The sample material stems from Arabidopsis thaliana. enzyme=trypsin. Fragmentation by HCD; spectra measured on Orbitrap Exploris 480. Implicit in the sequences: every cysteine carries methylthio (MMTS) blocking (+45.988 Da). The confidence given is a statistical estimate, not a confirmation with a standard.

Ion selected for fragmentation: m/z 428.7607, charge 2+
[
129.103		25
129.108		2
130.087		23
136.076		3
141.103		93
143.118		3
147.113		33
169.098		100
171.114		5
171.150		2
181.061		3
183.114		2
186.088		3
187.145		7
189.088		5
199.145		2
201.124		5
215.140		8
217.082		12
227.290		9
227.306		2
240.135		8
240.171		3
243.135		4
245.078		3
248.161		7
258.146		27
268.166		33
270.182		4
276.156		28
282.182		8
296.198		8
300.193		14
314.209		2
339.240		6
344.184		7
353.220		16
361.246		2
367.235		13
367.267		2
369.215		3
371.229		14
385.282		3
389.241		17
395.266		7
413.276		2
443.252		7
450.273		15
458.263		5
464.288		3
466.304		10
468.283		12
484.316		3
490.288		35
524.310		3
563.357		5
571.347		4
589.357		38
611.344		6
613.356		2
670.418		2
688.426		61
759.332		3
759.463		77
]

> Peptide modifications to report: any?
The answer is no.

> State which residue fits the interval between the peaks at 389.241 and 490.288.
The step is 101.047; threonine (T) has residue mass 101.048 and matches it.

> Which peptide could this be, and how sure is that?
PAVVTIEK
Certainty: very high

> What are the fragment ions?
129.10  y1-H2O
130.09  y1-NH3
141.10  a2
143.12  int AV-CO
147.11  y1
169.10  b2
171.11  int AV
171.15  int VV-CO
183.11  int VT-H2O
187.15  int TI-CO
199.15  int VV
201.12  int VT
215.14  int TI
240.17  a3
243.14  int IE
258.15  y2-H2O
268.17  b3
270.18  int AVV
276.16  y2
282.18  int VVT-H2O
296.20  int VTI-H2O
300.19  int VVT
314.21  int VTI
339.24  a4
344.18  int TIE
367.24  b4
371.23  y3-H2O
389.24  y3
413.28  int VVTI
443.25  int VTIE
450.27  b5-H2O
468.28  b5
490.29  y4
563.36  b6-H2O
571.35  y5-H2O
589.36  y5
670.42  y6-H2O
688.43  y6
759.46  y7

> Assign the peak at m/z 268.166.
The peak at m/z 268.166 is b3: the first 3 residues (PAV), charge 1+.

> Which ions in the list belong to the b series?
b2, b3, b4 and b5.

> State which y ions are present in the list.
y1, y2, y3, y4, y5, y6 and y7.

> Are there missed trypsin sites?
No missed sites.